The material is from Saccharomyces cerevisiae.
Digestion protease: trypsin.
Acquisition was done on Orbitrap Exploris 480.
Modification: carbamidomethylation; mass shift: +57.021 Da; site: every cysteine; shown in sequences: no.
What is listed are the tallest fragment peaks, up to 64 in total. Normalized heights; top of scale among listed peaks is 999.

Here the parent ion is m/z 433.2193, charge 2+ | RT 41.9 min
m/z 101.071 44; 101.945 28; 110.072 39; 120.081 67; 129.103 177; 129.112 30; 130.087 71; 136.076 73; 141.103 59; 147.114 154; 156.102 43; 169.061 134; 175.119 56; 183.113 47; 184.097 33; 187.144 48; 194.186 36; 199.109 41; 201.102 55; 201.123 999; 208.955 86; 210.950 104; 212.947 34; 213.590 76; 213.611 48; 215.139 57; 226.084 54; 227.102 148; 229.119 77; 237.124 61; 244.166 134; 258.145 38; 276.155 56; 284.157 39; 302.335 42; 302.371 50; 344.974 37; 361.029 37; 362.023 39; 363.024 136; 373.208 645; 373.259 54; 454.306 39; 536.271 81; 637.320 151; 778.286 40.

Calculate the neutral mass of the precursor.
With 1.00728 as the proton mass, (m/z − 1.00728) × 2 = 864.424 Da.

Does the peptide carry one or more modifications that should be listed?
None.

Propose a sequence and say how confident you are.
DITYPEK
Chance of being right: 99%

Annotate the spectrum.
129.10 [y1-H2O] | 130.09 [y1-NH3] | 136.08 [Imm-Y] | 147.11 [y1] | 187.14 [int IT-CO] | 199.11 [int PE-CO] | 201.12 [a2] | 215.14 [int IT] | 227.10 [int PE] | 229.12 [b2] | 258.15 [y2-H2O] | 276.16 [y2] | 373.21 [y3] | 536.27 [y4] | 637.32 [y5]

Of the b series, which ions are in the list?
b2.

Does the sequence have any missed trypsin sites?
It has none.

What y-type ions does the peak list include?
y1, y2, y3, y4 and y5.